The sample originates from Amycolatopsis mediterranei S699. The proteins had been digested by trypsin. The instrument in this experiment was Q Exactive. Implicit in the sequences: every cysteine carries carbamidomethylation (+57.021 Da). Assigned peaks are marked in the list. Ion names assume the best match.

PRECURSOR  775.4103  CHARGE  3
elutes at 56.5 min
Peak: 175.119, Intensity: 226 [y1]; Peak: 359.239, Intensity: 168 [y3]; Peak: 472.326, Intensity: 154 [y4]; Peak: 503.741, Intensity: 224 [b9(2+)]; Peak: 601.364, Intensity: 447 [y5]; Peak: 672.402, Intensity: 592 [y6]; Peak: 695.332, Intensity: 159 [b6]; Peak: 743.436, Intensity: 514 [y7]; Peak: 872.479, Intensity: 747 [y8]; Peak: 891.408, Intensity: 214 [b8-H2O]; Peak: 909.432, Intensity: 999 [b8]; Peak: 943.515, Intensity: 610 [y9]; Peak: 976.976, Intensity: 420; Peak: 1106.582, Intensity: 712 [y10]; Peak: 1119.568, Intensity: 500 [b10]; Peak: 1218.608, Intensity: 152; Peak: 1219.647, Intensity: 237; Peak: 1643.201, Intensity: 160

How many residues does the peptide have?
21 residues long.

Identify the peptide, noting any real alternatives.
#1 ETLHDVVDPLVYAEAAELIAR [0.99]

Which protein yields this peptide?
HAD-superfamily protein subfamily protein IB hydrolase (RAM_45190, A0A9R0UE35), residues 99 to 119.